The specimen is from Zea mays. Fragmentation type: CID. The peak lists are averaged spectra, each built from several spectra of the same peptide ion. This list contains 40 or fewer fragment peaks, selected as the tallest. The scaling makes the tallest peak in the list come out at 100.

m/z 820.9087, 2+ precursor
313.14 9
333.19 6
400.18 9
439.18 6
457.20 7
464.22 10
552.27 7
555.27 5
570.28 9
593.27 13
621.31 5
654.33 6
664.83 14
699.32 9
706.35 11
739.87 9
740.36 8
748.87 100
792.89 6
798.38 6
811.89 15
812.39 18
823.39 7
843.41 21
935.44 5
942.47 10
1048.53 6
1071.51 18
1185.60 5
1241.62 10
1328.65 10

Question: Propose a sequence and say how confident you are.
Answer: GSPASGIEVHLEMWK
Conf.: 99%

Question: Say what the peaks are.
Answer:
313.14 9 b4
333.19 6 y2
400.18 9 b5
439.18 6 b6-H2O
457.20 7 b6
464.22 10 y3
552.27 7 b7-H2O
555.27 5 internal-PASGIE
570.28 9 b7
593.27 13 y4
621.31 5 y10++
654.33 6 n/a
664.83 14 y11++
699.32 9 b8
706.35 11 y5
739.87 9 y13-H2O++
740.36 8 y13-NH3++
748.87 100 y13++
792.89 6 n/a
798.38 6 b9
811.89 15 parent-H2O++
812.39 18 parent-H2O++ M+1
823.39 7 n/a
843.41 21 y6
935.44 5 b10
942.47 10 y7
1048.53 6 b11
1071.51 18 y8
1185.60 5 n/a
1241.62 10 y10
1328.65 10 y11